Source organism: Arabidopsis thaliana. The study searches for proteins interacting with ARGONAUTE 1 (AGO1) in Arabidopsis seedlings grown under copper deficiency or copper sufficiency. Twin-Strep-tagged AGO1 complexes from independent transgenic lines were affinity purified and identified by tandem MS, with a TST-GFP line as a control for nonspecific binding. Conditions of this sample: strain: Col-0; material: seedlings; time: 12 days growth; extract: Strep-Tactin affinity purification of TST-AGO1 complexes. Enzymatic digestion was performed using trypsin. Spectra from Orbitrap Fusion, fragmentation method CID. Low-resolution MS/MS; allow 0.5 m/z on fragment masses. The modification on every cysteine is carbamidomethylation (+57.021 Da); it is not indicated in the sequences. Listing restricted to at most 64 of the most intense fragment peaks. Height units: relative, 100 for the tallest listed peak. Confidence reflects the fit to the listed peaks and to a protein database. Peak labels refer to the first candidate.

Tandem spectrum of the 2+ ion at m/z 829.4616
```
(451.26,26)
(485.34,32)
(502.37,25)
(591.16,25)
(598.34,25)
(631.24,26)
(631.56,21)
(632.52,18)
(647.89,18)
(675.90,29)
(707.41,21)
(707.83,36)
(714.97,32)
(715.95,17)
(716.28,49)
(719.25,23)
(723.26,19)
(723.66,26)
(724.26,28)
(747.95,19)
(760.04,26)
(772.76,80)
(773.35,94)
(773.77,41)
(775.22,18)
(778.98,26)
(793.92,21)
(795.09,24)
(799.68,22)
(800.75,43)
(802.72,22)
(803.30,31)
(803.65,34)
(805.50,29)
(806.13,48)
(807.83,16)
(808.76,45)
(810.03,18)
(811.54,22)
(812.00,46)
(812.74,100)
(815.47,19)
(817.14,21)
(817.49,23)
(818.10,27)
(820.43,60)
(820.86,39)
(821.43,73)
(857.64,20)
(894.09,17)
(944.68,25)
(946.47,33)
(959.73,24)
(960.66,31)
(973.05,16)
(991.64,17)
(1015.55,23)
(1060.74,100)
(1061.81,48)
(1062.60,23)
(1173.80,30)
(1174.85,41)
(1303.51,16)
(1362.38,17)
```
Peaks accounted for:
y4+ 502.37
y5+ +E 631.24
y8+ +SKI 959.73
y9+ +T 1060.74
y10+ +I 1173.80
y12++ +QE 716.28
y13++ +N 773.35
b4+ 485.34
b5+ +I 598.34
precursor-H2O++ 820.43
precursor-NH3++ 821.43
y9+ iso1 1061.81
Peptide: LNQEITSKIEEVVR [99%]
Formula: C71H124N20O25
Share of listed intensity explained: 28%
Precursor neutral mass: 1656.909 Da
Residues whose order the peaks leave open: Q3-E4, S7-I9, E11-R14